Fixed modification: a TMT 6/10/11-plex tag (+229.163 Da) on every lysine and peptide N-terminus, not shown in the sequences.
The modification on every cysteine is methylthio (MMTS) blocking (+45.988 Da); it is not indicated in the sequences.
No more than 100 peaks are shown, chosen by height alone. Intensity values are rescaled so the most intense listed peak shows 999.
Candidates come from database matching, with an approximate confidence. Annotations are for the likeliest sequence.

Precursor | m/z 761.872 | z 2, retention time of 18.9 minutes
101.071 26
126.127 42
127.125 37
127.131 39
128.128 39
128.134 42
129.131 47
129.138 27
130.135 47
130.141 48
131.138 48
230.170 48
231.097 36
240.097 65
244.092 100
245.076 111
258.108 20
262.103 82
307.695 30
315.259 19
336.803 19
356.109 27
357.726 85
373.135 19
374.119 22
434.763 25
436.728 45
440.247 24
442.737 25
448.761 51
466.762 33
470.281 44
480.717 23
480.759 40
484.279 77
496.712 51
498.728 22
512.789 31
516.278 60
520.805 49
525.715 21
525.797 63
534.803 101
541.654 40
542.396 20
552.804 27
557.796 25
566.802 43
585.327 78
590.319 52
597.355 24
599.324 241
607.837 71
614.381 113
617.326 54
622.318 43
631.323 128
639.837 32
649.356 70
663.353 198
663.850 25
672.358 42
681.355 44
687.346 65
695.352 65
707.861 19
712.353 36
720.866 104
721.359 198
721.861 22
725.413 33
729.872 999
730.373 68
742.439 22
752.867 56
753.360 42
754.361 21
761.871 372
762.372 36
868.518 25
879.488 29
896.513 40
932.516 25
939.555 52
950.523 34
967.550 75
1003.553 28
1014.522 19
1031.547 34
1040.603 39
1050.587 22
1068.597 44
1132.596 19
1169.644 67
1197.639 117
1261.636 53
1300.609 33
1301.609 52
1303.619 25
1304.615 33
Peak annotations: parent-CH4SO 2+ = 729.872, parent 2+ = 761.871, b9 2+ = 631.323, b9-CH4SO = 1197.639, b3 = 614.381, y2-NH3 = 245.076, y2-H2O = 244.092, y2 = 262.103, b7-CH4SO = 967.550, parent-CH4SO 2+ isotope = 730.373, b10 2+ = 695.352, b7 2+ = 516.278, parent-H2O 2+ = 752.867, b9 = 1261.636, cleaved tag = 230.170, reporter ion = 130.141, reporter ion = 131.138, reporter ion = 130.135, reporter ion = 129.131, b5-NH3 2+ = 436.728, b8-CH4SO = 1068.597, b9-H2O 2+ = 622.318, b8 2+ = 566.802, reporter ion = 126.127, reporter ion = 128.134, b6 2+ = 480.759, b6-CH4SO = 896.513, reporter ion = 128.128, reporter ion = 127.131, reporter ion = 127.125, parent 2+ isotope = 762.372, b7 = 1031.547, b4-NH3 = 725.413, a7 = 1003.553, reporter ion = 129.138, imm Q = 101.071, b8-H2O 2+ = 557.796, b3-NH3 = 597.355, y3-NH3 = 374.119, b4 = 742.439, b7-NH3 = 1014.522, y3-H2O = 373.135, b8 = 1132.596, a1 = 315.259
Candidate: IRDQM(ox)AATEQD - almost certain, 99%
Theoretical neutral mass: 1521.7296 Da | Share of listed intensity explained: 55% | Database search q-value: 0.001 | Protein: Sarcoplasmic/endoplasmic reticulum calcium ATPase 1 (Atp2a1, Q8R429) | Residues: 235-245 | Species: Mus musculus | Precursor neutral mass: 1521.729 Da | Specificity: one end was not made by the enzyme | Order not shown by the fragments: I1-D3, M5-A6

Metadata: Origin (species): Mus musculus. Conditions of this sample: strain: C57BL/6J; material: quadriceps muscle; extract: TiO2 phosphopeptide enrichment (acetyl-lysine flow-through); sex: female; mixed groups: young, aged, aged + Corylin, pooled reference. Proteolysis was carried out with trypsin. MS instrument: Orbitrap Fusion Lumos.